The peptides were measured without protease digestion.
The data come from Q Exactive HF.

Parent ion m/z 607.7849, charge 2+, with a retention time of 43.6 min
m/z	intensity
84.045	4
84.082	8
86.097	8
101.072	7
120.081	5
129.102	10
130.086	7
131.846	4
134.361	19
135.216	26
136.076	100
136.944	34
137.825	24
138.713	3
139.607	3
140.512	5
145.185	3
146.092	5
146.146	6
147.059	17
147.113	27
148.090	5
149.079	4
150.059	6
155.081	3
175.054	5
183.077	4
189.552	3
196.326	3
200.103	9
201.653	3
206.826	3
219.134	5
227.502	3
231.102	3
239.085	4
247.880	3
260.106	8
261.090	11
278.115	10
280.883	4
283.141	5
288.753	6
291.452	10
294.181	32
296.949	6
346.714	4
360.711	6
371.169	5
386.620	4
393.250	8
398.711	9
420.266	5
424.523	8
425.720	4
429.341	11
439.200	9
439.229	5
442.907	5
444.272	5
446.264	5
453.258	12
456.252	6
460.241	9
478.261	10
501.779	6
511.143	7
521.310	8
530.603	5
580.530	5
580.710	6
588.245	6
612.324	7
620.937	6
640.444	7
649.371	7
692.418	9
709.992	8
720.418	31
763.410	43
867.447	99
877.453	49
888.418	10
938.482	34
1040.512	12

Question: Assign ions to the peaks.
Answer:
147.113  y1 +K
294.181  y2 +F
393.250  y3 +V
521.310  y4 +Q
649.371  y5 +Q
763.410  y6 +N
877.453  y7 +N
439.229  y7++
1040.512  y8 +Y
175.054  b2 +AC
129.102  y1-H2O
130.086  y1-NH3
147.059  a2
371.169  int. NQQ
84.045  immonium Q-NH3
84.082  immonium K-NH3
101.072  immonium Q
120.081  immonium F
136.076  immonium Y

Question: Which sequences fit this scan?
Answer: ACYNNQQVFK
Confidence: secure
Also possible: none close

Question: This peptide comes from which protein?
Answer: Squalene synthase (FDFT1, P37268), residues 302 to 311.

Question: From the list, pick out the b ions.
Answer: b2.

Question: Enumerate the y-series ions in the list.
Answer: y1, y2, y3, y4, y5, y6, y7 and y8.

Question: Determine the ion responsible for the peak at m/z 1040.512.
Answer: The identity of the m/z 1040.512 peak is y8: the last 8 residues (YNNQQVFK), charge 1+.